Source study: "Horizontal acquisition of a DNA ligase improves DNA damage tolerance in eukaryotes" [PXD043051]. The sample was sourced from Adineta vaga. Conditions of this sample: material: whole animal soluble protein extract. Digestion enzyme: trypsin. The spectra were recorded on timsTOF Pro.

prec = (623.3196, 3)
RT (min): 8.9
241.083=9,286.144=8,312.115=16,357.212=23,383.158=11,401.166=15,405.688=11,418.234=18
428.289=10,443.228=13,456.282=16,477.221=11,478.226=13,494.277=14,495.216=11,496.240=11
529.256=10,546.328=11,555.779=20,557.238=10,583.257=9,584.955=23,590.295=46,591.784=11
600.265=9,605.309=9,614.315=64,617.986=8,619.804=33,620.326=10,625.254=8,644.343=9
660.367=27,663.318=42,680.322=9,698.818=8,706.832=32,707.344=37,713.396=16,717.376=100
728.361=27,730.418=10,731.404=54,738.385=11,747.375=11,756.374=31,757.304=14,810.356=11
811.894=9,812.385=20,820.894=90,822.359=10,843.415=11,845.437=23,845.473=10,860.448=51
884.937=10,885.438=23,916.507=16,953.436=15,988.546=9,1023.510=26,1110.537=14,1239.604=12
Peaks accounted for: b3 357.212; y4 418.234; a4 428.289; int(EANK) 443.228; b4 456.282; b10-NH3^2 496.240; y5 546.328; y10^2 555.779; y17^3 590.295; y12^2 619.804; y6 660.367; y13^2 663.318; y14^2 706.832; y7-H2O 713.396; y7 731.404; y15-H2O^2 747.375; y15^2 756.374; y16-H2O^2 811.894; y16-NH3^2 812.385; y16^2 820.894; y8-NH3 843.415; b9 845.437; y8 860.448; y17^2 884.937; y9 1023.510; y10 1110.537
Candidates, best first:
1) VKEVSSGASYEANKEAAK (99%)
Molecular formula: C79H130N22O30 | Calculated monoisotopic mass: 1866.9323 Da | Intensity explained: 52% | Backbone bonds with an ion: 13 of 17 | Measured neutral mass: 1866.937 Da | Residues the ladder does not order: G7-A8, E15-K18